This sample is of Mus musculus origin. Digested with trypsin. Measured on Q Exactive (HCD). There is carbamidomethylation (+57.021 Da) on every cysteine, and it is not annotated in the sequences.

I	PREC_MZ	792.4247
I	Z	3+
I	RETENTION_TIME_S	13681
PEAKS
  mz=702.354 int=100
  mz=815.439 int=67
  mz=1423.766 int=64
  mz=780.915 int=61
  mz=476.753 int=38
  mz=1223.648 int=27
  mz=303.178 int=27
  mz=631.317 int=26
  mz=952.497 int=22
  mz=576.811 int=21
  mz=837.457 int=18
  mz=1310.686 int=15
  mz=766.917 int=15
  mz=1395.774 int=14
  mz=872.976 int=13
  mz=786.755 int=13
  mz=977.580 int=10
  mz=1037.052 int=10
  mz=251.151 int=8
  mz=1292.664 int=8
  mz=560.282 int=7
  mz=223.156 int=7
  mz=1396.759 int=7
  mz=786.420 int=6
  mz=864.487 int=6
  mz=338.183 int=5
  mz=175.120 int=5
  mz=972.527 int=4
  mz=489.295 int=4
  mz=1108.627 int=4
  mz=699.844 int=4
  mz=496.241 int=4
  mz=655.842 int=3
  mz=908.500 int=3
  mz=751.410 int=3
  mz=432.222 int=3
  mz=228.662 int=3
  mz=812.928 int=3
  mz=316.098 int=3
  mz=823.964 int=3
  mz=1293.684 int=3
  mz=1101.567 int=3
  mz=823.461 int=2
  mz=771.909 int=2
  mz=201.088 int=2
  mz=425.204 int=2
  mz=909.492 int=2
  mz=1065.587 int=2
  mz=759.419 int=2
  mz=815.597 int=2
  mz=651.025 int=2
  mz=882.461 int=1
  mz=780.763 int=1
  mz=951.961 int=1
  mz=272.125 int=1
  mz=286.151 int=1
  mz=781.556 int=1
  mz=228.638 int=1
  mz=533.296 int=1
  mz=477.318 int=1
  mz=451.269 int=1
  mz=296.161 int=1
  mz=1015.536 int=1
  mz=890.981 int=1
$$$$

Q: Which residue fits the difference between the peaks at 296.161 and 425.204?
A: Peak-to-peak difference 129.043; matches glutamate (E), residue mass 129.043.

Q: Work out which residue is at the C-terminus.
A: Arginine, written R.

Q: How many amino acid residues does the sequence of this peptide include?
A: 21 residues in total.

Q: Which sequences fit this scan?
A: [Gln->pyro-Glu]-QIAEAVRLIMDSLHIAAQEQR
Estimated confidence: firm

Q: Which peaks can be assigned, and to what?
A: y1+ (175.120) | internal-AE (201.088) | internal-LH-CO (223.156) | internal-LH (251.151) | internal-AEA (272.125) | y2-NH3+ (286.151) | b3+ (296.161) | y2+ (303.178) | internal-SLH (338.183) | b4+ (425.204) | y3+ (432.222) | internal-SLHI (451.269) | y8++ (476.753) | b9++ (489.295) | b5+ (496.241) | y9++ (533.296) | y4+ (560.282) | y10++ (576.811) | y5+ (631.317) | b12++ (655.842) | y12++ (699.844) | y6+ (702.354) | b7+ (751.410) | b14-H2O++ (771.909) | b14++ (780.915) | precursor-H2O+++ (786.420) | precursor-NH3+++ (786.755) | y14++ (812.928) | y7+ (815.439) | b15++ (837.457) | b16++ (872.976) | y15-NH3++ (882.461) | y15++ (890.981) | b17++ (908.500) | y8+ (952.497) | b18++ (972.527) | b9+ (977.580) | b19++ (1037.052) | y9+ (1065.587) | b10+ (1108.627) | b11+ (1223.648) | b12-H2O+ (1292.664) | b12+ (1310.686) | a13+ (1395.774) | b13+ (1423.766)

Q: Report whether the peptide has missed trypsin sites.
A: 1; cleavage was missed after R7.

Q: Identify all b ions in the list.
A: b3, b4, b5, b7, b9, b10, b11, b12, b13, b14, b15, b16, b17, b18 and b19.

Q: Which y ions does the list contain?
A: y1, y2, y3, y4, y5, y6, y7, y8, y9, y10, y12, y14 and y15.